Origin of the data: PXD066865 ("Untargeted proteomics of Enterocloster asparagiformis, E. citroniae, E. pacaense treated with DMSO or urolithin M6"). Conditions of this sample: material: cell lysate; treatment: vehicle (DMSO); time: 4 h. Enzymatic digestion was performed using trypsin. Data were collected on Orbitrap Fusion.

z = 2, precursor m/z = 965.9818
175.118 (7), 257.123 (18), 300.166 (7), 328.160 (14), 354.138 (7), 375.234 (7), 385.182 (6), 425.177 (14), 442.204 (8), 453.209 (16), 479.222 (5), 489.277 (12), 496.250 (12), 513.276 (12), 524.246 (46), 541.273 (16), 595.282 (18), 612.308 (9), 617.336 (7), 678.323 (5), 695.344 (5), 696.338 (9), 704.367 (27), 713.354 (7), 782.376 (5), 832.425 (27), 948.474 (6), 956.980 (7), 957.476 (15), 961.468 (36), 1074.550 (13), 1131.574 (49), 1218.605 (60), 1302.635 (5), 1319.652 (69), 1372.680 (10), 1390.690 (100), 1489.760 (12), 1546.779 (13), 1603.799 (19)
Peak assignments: y1 (175.118), b3 (257.123), a4 (300.166), b4 (328.160), y3 (375.234), b5 (385.182), b6-17 (425.177), b6 (442.204), y4 (489.277), a7 (513.276), b7-17 (524.246), b7 (541.273), b8-17 (595.282), b8 (612.308), y5 (617.336), b9-18 (695.344), y6 (704.367), b9 (713.354), b10-18 (782.376), y7 (832.425), precursor-18^2+ (956.980), precursor-17^2+ (957.476), y8 (961.468), y9 (1074.550), y10 (1131.574), y11 (1218.605), y12-17 (1302.635), y12 (1319.652), y13-18 (1372.680), y13 (1390.690), y14 (1489.760), y15 (1546.779), y16 (1603.799)
Likeliest peptide: AANAGGVATSGLEQSQNSLR (0.99)
Molecular formula: C77H131N27O31; Calculated monoisotopic mass: 1929.9504 Da; Source protein: Glutamate dehydrogenase (CLOSTASPAR_00321, C0CTM3); Organism: [Clostridium] asparagiforme; Precursor neutral mass: 1929.949 Da